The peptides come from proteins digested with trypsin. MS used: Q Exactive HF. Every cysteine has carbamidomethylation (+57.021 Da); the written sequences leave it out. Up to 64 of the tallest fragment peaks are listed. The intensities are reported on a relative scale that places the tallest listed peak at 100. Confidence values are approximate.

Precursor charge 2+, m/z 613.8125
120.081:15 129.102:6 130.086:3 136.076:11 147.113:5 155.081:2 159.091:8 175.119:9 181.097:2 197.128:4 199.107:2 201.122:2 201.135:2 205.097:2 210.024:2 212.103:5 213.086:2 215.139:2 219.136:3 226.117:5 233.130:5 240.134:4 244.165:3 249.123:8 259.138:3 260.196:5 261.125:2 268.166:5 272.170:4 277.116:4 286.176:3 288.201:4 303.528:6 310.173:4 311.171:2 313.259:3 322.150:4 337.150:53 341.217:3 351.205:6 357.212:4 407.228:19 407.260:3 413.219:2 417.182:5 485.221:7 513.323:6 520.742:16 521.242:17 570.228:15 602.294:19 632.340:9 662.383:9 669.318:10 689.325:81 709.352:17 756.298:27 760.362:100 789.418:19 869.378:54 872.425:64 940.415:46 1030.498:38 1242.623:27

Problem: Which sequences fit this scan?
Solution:
1) QPQLASYYTR | 95%

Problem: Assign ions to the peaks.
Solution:
mz,ion
175.119,y1
602.294,y4
689.325,y5
760.362,y6
226.117,b2
259.138,y2-NH3
337.150,b3-NH3
136.076,imm. Y

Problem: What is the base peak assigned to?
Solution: Ion y6 is the peak at m/z 760.362: the last 6 residues (ASYYTR), charge 1+.

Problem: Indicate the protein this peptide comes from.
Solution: Eukaryotic translation initiation factor 3 subunit A (CHLRE_13g564250v5, A0A2K3CZ51), residues 273 to 282.